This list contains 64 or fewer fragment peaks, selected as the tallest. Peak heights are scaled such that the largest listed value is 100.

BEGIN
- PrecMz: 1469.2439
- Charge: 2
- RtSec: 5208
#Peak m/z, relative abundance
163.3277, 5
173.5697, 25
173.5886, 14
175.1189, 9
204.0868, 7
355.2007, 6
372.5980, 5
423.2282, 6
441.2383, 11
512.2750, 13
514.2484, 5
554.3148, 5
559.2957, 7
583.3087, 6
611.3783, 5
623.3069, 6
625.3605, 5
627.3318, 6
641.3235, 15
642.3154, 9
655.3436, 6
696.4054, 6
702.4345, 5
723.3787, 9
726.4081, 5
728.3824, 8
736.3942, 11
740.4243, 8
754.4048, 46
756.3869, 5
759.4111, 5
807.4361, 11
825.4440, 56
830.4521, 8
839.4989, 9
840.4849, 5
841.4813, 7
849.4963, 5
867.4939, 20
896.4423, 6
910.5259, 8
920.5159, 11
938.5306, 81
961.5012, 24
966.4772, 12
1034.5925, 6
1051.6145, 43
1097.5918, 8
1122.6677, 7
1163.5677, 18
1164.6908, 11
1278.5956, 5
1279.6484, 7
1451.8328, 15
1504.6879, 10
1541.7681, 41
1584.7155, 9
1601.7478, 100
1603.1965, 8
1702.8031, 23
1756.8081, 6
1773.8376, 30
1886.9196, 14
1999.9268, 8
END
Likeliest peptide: LPLTEAELALIATPPEDSDMASLQQQR
Estimated probability: 99%
Alternatives: none
Modifications: none | Chemical formula: C126H209N33O45S | Monoisotopic mass: 2936.4801 Da | Precursor error: -2.3 ppm | Matched intensity: 62% | Cleavages seen: 17 of 26 | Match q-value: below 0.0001 | Protein match: Perilipin-3 (Plin3, Q9DBG5) | Species: Mus musculus
Peak assignments: y1 +R 175.1189, y4 +QQQ 559.2957, y6 +SL 759.4111, y7 +A 830.4521, y8 +M 961.5012, y10 +SD 1163.5677, y11 +D 1278.5956, y13 +PE 1504.6879, y14 +P 1601.7478, y15 +T 1702.8031, y16 +A 1773.8376, y17 +I 1886.9196, b5 554.3148, b6 +A 625.3605, b7 +E 754.4048, b8 +L 867.4939, b9 +A 938.5306, b10 +L 1051.6145, b11 +I 1164.6908, y5-NH3 655.3436, y14-NH3 1584.7155, y16-NH3 1756.8081, b7-H2O 736.3942, b8-H2O 849.4963, b9-H2O 920.5159, a7 726.4081, a8 839.4989, internal PLTE 441.2383, internal PLTEA 512.2750, internal PLTEAE 641.3235

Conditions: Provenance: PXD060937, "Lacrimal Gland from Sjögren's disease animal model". Sample source (organism): Mus musculus. Sample conditions: material: lacrimal gland; strain: NOR/LtJ (NOD-derived); health: Sjögren's disease model (dry eye); time: 38 weeks of age; extract: urea lysate, S-Trap tryptic digest. Enzyme used for proteolysis: trypsin. Precursors were fragmented using HCD; instrument: Orbitrap Fusion ETD.